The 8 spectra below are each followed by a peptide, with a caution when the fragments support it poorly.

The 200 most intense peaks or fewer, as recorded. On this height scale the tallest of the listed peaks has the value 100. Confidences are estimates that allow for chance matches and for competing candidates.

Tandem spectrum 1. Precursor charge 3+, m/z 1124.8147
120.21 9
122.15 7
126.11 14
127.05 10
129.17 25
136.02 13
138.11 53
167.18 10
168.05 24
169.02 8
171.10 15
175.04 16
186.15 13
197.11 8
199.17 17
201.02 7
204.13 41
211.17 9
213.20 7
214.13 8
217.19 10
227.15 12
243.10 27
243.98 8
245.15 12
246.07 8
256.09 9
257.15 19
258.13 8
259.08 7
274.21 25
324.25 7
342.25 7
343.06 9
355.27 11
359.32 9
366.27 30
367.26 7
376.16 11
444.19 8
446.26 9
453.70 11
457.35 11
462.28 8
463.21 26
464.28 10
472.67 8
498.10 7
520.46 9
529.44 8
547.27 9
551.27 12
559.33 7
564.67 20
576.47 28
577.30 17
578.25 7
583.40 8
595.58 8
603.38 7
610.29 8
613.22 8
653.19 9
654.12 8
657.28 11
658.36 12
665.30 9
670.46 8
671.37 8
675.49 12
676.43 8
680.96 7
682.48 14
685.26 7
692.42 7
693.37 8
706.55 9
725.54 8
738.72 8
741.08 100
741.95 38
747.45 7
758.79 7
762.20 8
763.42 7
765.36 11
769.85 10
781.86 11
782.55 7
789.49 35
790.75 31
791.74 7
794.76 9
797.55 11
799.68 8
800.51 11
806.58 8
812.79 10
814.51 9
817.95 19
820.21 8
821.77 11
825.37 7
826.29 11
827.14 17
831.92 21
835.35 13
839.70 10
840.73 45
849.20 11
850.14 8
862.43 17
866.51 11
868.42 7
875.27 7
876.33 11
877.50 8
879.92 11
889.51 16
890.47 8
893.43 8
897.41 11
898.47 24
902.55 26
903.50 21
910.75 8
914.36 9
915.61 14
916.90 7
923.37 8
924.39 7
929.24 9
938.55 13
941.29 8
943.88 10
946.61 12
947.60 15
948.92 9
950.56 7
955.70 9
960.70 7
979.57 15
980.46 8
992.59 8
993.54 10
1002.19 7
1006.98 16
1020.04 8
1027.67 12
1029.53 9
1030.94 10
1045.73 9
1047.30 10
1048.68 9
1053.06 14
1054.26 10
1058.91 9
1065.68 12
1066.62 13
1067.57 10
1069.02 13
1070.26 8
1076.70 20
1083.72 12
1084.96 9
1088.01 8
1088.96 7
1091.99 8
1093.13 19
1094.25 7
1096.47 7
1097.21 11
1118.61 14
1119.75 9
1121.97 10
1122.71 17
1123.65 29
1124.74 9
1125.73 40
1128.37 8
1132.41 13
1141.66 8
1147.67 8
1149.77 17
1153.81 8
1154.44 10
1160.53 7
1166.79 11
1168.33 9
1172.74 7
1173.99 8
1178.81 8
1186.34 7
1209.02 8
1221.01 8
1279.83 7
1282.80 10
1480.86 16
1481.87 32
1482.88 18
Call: KKPSTDEQTS(ph)S(ph)AEEDVPTC(cam)GYLNVLSNSR
How sure: very low
Runners-up: KKPS(ph)TDEQTS(ph)SAEEDVPTC(cam)GYLNVLSNSR, very low; KKPS(ph)TDEQTSS(ph)AEEDVPTC(cam)GYLNVLSNSR, very low; KKPST(ph)DEQTS(ph)SAEEDVPTC(cam)GYLNVLSNSR, very low
Marked peaks, taking the likeliest candidate:
741.08	y13++
789.49	y7+
790.75	y14++
576.47	y5+
902.55	y8+
463.21	y4+
257.15	b2+
1122.71	y10+
1480.86	y13+
175.04	y1+
136.02	Imm-Y
675.49	y6+ or b11++
1065.68	y9+
897.41	b15++ or b8-NH3+
376.16	y3+
464.28	y4+ 13C
1282.80	y11+
914.36	b8+
559.33	y5-NH3+

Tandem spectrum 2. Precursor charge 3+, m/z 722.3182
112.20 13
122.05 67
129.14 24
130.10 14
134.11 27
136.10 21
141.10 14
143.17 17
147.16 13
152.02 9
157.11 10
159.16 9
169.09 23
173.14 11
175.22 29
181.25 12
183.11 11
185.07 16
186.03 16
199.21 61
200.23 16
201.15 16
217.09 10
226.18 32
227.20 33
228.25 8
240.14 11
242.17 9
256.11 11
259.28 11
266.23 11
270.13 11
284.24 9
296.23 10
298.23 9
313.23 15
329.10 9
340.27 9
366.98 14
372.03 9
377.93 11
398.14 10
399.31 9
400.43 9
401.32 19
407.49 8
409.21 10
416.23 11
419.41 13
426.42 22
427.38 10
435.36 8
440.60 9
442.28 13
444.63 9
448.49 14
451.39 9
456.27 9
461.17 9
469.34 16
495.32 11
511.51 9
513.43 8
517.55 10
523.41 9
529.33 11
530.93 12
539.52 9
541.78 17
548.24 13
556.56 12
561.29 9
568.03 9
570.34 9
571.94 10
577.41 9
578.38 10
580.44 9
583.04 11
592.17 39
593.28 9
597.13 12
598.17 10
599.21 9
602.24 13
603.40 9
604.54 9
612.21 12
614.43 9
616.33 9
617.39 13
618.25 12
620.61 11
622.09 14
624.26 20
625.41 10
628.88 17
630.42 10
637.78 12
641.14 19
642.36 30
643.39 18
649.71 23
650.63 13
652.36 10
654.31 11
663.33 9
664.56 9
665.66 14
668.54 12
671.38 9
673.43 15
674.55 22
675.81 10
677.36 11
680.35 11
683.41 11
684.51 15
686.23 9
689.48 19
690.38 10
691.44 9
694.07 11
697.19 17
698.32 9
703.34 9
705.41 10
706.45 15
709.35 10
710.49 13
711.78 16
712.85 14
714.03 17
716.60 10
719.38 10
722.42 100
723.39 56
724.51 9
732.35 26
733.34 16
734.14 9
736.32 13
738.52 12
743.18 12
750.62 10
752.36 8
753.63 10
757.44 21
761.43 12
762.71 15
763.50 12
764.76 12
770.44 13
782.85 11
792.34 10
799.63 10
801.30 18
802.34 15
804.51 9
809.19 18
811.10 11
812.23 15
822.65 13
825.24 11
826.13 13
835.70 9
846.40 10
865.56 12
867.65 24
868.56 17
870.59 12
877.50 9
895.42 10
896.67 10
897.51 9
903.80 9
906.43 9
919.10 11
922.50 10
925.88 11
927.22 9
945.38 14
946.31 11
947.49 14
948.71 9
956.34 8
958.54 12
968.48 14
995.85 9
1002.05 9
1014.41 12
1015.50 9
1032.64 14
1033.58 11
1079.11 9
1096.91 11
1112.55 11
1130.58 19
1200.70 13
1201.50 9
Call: LIAGAESPQPASGSS(ph)PSEEDR
How sure: moderate
Runners-up: LIAGAESPQPASGS(ph)SPSEEDR, very low
Marked peaks, taking the likeliest candidate:
199.21	a2+
227.20	b2+
642.36	b7+
175.22	y1+
732.35	y6+
867.65	b9+
649.71	y12++
426.42	b5+
1130.58	y10+
868.56	b9+ 13C
419.41	y3+
548.24	y4+
870.59	y16++
298.23	b3+

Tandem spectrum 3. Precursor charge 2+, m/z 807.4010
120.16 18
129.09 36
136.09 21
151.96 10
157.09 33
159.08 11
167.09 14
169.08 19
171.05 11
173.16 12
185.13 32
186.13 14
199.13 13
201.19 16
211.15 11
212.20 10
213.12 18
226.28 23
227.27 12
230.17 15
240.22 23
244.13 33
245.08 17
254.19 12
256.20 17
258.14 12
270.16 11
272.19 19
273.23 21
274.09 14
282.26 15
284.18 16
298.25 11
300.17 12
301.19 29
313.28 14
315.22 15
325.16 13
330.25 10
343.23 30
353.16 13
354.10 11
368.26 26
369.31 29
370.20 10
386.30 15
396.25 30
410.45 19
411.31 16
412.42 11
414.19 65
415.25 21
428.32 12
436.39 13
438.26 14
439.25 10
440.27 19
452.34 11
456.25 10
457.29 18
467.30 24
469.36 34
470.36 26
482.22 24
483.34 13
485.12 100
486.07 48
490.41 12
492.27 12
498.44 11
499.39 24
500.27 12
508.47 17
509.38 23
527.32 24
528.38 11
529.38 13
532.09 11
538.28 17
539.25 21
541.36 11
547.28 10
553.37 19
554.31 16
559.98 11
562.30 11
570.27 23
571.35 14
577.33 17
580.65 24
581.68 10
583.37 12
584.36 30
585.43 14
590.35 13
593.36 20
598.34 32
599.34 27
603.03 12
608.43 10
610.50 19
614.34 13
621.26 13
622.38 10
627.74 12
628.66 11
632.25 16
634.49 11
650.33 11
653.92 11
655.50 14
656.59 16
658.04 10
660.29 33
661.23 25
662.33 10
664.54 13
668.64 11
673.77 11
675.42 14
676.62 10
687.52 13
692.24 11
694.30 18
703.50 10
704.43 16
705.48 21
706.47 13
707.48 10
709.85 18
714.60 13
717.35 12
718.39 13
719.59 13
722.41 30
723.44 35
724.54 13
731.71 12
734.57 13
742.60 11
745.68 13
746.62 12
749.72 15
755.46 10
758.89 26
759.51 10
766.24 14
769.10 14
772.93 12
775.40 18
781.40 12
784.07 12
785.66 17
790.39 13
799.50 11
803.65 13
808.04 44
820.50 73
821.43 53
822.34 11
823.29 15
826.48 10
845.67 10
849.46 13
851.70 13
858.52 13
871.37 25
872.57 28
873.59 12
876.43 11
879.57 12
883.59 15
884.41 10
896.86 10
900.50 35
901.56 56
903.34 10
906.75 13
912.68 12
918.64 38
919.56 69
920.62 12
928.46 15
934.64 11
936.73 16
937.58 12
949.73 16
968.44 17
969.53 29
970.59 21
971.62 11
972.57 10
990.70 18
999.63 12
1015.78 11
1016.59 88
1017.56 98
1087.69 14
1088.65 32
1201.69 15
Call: ALGGDLAPVPSS(ph)PQPK
How sure: high
Runners-up: ALGGDLAPVPS(ph)SPQPK, very low
Marked peaks, taking the likeliest candidate:
1016.59	y9+
820.50	y7+
919.56	y8+
414.19	b5+
918.64	y9-H3PO4+
129.09	y1-H2O+
723.44	y6+
469.36	y4+
157.09	a2+
244.13	y2+
185.13	b2+
598.34	b7+
722.41	y7-H3PO4+
396.25	b5-H2O+
527.32	b6+
499.39	a6+
509.38	b6-H2O+
415.25	b5+ 13C
538.28	y5-H3PO4+
386.30	a5+
1087.69	y10+
724.54	y6+ 13C
920.62	y8+ 13C
528.38	b6+ 13C

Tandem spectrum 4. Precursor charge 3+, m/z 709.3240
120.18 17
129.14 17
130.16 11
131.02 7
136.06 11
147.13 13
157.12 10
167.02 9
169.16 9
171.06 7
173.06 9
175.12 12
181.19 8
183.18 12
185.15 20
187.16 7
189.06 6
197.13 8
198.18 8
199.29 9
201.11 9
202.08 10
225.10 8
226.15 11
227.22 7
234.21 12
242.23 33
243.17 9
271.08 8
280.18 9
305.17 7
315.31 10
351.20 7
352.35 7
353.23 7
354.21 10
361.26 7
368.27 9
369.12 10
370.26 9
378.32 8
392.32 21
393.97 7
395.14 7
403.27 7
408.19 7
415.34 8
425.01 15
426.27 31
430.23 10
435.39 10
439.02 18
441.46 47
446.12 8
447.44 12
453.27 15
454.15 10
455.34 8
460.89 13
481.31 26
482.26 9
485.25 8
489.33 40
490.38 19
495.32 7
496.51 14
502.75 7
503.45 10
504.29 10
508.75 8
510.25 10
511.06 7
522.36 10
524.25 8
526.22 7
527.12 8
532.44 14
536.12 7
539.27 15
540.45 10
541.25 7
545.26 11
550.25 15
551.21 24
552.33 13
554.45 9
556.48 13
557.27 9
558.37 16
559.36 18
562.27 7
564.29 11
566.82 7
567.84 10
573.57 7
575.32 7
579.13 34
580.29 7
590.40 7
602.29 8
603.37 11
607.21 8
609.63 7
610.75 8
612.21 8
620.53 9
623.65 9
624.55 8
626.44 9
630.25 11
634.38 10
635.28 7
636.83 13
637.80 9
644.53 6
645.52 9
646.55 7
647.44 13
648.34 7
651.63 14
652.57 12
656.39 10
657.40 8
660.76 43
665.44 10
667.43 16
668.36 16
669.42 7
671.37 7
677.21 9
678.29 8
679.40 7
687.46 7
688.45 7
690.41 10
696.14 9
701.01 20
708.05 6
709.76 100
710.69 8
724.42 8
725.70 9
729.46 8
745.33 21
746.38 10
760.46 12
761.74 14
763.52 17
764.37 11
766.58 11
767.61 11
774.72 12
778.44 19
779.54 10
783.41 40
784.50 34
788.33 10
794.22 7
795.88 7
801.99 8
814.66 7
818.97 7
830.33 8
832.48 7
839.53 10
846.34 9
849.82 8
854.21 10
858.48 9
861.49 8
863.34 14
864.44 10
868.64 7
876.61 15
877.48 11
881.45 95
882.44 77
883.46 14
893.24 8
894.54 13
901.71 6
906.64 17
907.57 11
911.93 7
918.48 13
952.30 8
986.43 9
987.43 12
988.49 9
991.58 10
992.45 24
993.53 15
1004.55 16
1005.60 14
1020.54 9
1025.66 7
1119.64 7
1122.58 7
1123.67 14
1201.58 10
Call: SNS(ph)PLPSIQLQPQS(ph)PSASK
How sure: high
Runners-up: S(ph)NSPLPSIQLQPQS(ph)PSASK, very low
Marked peaks, taking the likeliest candidate:
881.45	y8+
441.46	y8++
783.41	y8-H3PO4+
489.33	y5+
579.13	b5+
481.31	b5-H3PO4+
392.32	y4+
778.44	b8-H3PO4+
559.36	b10++
763.52	b7+
1004.55	b9+
558.37	y6-H3PO4+
876.61	b8+
147.13	y1+
774.72	y14++
234.21	y2+
764.37	b7+ 13C
656.39	y6+
202.08	b2+
369.12	b3+
665.44	b7-H3PO4+
779.54	b8-H3PO4+ 13C
368.27	b4-H3PO4+
482.26	b5-H3PO4+ 13C
305.17	y3+
818.97	b15-H3PO4++
502.75	b9++
351.20	b3-H2O+
580.29	b5+ 13C
1122.58	y10+

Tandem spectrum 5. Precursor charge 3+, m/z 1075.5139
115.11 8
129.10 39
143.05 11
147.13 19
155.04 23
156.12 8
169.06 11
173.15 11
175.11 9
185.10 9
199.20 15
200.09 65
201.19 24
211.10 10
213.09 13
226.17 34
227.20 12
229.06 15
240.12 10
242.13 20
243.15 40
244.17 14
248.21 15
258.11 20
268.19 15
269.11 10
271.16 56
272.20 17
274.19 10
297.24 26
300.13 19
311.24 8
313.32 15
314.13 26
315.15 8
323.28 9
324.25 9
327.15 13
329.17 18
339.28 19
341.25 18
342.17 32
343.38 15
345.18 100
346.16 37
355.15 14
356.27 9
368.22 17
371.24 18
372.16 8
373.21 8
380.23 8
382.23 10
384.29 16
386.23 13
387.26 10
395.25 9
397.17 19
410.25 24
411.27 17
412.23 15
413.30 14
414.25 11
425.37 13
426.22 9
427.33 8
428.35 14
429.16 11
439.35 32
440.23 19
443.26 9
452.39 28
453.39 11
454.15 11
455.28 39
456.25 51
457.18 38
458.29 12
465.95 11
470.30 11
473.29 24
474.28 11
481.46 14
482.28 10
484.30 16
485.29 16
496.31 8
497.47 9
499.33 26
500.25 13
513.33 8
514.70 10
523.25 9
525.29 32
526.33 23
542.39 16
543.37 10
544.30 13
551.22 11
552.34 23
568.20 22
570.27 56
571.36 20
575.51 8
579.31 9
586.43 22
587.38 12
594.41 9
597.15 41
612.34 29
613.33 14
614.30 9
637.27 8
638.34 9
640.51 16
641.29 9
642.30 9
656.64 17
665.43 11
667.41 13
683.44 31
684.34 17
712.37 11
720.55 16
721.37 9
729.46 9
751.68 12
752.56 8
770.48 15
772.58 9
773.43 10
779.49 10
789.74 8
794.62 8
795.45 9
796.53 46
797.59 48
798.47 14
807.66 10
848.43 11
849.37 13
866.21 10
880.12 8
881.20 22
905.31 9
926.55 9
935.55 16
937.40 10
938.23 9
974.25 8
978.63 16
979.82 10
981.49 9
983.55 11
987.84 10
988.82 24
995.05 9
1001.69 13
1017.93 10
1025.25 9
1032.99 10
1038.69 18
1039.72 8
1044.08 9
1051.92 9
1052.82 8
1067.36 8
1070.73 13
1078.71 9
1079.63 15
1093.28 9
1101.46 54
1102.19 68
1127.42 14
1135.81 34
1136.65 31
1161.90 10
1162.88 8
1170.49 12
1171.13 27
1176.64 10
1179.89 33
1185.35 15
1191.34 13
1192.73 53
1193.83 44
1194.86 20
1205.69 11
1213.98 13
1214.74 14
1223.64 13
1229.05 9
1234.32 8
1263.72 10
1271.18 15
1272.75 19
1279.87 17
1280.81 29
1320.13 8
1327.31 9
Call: GAAAADLLSSS(ph)PESQHGGTQSPGGGQPLLQPTK
How sure: low
Runners-up: GAAAADLLSSSPESQHGGTQS(ph)PGGGQPLLQPTK, very low; GAAAADLLSS(ph)SPESQHGGTQSPGGGQPLLQPTK, very low; GAAAADLLSSSPES(ph)QHGGTQSPGGGQPLLQPTK, very low
Marked peaks, taking the likeliest candidate:
345.18	y3+
1102.19	b25-H3PO4++
200.09	b3+
271.16	b4+
570.27	b7+
1101.46	y22++
1192.73	y12+
456.25	y4-NH3+
796.53	y7+
1193.83	y12+ 13C
129.10	b2+
455.28	y4-H2O+
1135.81	y23-H3PO4++
342.17	b5+
683.44	b8+
473.29	y4+
586.43	y5+
571.36	b7+ 13C
147.13	y1+
1038.69	y10+
684.34	b8+ 13C
248.21	y2+
770.48	b9+
1263.72	b27++
981.49	y9+
1320.13	b28++
1039.72	y10+ 13C

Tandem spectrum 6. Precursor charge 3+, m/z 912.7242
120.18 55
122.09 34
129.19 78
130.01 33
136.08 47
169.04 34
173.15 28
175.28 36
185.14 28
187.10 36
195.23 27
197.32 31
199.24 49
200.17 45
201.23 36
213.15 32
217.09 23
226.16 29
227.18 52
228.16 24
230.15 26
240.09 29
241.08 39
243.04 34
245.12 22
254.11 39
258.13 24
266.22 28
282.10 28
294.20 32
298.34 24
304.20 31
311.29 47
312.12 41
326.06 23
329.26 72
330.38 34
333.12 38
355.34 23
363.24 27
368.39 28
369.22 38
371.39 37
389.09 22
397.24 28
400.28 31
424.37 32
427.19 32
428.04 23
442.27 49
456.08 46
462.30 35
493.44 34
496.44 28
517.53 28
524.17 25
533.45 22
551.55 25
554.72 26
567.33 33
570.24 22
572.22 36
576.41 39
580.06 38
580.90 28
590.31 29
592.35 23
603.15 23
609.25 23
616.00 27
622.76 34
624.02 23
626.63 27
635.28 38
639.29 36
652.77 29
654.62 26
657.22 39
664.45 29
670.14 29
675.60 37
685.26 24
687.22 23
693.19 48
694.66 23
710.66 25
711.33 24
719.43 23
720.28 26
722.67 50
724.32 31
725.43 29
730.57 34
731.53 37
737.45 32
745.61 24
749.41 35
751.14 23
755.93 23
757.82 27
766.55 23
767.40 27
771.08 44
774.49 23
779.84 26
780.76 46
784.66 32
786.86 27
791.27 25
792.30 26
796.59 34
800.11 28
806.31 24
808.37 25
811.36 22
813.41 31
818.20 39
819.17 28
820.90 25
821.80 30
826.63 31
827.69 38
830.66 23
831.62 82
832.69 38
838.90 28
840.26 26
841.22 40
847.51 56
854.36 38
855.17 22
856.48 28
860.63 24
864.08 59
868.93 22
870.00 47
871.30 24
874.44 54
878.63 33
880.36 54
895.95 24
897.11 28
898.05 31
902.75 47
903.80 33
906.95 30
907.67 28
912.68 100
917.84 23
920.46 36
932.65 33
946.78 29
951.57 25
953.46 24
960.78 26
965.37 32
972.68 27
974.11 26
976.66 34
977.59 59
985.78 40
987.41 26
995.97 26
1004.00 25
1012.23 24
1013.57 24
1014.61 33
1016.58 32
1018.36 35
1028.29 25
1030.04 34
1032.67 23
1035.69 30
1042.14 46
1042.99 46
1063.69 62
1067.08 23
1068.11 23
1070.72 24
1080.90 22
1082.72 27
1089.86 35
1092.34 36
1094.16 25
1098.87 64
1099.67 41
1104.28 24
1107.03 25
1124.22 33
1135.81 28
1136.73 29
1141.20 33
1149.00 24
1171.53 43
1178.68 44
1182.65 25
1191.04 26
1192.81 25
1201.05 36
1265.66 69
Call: QEAIPDLEDS(ph)PPVSDSEEQQESAR
How sure: very high
Marked peaks:
329.26	b3+
1265.66	y11+
847.51	y7+
880.36	parent-H3PO4+++
442.27	b4+
1042.14	y18++
1178.68	y10+
985.78	y17++
731.53	y13++
175.28	y1+
462.30	y4+
590.31	y5+
767.40	b7+
779.84	b14++ or y14++
258.13	b2+

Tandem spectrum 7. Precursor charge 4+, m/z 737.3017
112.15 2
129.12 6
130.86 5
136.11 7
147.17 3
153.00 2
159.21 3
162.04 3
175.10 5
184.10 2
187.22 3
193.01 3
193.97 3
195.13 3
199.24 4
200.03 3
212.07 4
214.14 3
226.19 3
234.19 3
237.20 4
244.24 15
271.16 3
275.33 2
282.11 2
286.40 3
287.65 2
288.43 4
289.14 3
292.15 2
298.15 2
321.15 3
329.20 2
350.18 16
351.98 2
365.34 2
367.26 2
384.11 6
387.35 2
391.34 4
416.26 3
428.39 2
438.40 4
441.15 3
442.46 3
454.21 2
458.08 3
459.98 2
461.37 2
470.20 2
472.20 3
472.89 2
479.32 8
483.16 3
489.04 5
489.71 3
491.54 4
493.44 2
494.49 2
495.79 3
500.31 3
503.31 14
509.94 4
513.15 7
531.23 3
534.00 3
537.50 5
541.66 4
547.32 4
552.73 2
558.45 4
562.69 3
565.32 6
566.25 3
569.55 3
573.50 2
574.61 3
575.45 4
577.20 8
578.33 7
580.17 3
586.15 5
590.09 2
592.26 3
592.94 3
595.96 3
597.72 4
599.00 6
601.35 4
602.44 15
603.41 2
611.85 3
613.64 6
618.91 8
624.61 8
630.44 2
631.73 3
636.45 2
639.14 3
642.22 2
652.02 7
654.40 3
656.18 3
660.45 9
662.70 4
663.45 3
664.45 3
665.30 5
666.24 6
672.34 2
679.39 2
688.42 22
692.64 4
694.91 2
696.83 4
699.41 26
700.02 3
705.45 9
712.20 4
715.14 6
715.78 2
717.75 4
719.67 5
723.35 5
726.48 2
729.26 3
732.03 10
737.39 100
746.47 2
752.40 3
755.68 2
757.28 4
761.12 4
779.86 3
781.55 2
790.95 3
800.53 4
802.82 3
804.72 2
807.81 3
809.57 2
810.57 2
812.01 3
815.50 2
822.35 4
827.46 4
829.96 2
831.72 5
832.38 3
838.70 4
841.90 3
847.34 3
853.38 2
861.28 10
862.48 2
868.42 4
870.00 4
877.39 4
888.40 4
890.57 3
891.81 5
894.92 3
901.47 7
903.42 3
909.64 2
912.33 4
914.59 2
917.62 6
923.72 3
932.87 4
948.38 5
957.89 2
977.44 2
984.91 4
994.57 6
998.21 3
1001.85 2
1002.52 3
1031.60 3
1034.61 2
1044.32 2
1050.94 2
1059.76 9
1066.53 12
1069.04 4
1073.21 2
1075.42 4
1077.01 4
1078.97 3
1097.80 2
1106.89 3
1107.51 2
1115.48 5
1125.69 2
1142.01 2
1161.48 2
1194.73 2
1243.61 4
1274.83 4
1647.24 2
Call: KDEETEESEYDSEHENS(ph)EPVTNIR
How sure: moderate
Runners-up: KDEETEESEYDS(ph)EHENSEPVTNIR, very low
Marked peaks, taking the likeliest candidate:
699.41	y6+
688.42	y11++
350.18	y6++
244.24	b2+
602.44	y5+
503.31	y4+
861.28	b7+
1059.76	b17++
136.11	Imm-Y
948.38	b8+
175.10	y1+
862.48	b7+ 13C

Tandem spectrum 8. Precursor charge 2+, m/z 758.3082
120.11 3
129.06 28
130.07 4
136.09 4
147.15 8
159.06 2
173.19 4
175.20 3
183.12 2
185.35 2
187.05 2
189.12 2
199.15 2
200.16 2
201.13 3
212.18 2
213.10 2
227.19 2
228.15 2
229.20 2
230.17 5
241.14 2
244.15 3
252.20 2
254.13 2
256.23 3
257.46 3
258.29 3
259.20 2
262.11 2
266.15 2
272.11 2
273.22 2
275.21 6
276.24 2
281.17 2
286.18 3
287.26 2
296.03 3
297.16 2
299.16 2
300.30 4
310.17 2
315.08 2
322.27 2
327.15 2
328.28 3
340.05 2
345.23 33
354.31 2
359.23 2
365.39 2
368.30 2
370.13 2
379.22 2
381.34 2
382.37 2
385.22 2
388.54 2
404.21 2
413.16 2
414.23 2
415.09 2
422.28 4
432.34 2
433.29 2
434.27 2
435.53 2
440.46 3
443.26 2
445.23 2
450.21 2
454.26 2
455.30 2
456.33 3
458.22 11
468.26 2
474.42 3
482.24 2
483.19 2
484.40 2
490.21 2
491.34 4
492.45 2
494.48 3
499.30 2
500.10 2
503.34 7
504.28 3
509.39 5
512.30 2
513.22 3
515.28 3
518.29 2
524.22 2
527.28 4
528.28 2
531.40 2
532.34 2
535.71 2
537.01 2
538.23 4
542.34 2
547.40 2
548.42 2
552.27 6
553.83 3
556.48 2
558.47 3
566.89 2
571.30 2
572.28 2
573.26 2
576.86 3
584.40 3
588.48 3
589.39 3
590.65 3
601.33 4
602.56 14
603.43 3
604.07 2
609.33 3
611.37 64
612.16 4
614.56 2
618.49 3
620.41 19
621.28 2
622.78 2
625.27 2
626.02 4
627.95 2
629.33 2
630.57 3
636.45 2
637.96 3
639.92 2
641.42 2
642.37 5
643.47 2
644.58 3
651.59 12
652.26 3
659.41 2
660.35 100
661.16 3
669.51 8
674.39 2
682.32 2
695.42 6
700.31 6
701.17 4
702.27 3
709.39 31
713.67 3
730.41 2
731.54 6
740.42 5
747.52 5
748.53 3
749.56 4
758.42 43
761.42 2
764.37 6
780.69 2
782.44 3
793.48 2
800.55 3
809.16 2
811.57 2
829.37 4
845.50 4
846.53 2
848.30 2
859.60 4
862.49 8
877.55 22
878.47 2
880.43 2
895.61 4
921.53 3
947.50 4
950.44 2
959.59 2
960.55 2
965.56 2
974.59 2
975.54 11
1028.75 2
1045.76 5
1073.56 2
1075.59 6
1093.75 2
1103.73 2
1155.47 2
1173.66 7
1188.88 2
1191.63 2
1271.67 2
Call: S(ph)FKLS(ph)GFS(ph)FKK
How sure: very high
Marked peaks:
345.23	b3-H3PO4+
709.39	parent-H3PO4++
129.06	y1-H2O+
975.54	y8-H3PO4+
458.22	b4-H3PO4+
862.49	y7-H3PO4+
147.15	y1+
695.42	y6-H3PO4+
275.21	y2+
538.23	b4-H2O+
491.34	y4-H3PO4+
422.28	y3+
829.37	b7-H3PO4+
120.11	Imm-F
443.26	b3+
625.27	b5-H3PO4+
1271.67	b10-H3PO4+
315.08	b2+
492.45	y4-H3PO4+ 13C

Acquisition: The material is from Homo sapiens. The instrument was Orbitrap Fusion Lumos. Fragments were measured at unit resolution, so match them within 0.5 m/z.